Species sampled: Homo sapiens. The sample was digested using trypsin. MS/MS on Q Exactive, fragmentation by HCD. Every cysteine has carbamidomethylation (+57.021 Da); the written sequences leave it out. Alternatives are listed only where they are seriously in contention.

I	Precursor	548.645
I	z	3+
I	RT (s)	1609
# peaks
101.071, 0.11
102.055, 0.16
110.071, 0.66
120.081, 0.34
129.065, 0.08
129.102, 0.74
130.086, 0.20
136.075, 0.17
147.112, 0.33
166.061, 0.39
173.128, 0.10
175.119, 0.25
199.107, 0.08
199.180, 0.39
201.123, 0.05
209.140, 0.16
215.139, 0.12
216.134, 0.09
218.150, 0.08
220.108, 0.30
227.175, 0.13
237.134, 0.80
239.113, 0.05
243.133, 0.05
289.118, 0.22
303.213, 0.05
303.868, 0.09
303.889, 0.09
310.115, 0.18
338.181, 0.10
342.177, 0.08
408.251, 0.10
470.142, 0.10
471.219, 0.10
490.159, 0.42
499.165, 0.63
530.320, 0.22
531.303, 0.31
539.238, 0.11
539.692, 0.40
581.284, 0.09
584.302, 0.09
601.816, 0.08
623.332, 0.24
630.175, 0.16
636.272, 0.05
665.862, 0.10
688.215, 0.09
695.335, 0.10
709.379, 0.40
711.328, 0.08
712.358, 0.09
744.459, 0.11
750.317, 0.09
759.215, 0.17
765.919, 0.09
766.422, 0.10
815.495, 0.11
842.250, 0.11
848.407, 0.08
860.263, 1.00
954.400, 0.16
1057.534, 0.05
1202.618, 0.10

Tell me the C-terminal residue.
Residue: lysine (K).

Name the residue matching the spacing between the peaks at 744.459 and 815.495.
Delta = 71.036; match: alanine (A) (residue mass 71.037).

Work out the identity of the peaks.
102.055,imm. E
129.102,y1-H2O
130.086,y1-NH3
147.112,y1
199.180,a2
201.123,y2-NH3
218.150,y2
227.175,b2
408.251,y8²⁺
601.816,y11²⁺
665.862,y12²⁺
709.379,y13²⁺
744.459,y7
765.919,y14²⁺
766.422,y14²⁺ M+1
815.495,y8
1202.618,y11

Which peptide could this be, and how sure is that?
* LLSKEEEAGVKELAK (99%)

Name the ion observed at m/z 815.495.
mz=815.495; ion=y8; description=the last 8 residues (AGVKELAK), charge 1+

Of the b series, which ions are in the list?
b2.

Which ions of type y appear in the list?
y1, y2, y7, y8, y11, y12, y13 and y14.

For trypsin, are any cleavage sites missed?
2 skipped, after K4 and K11.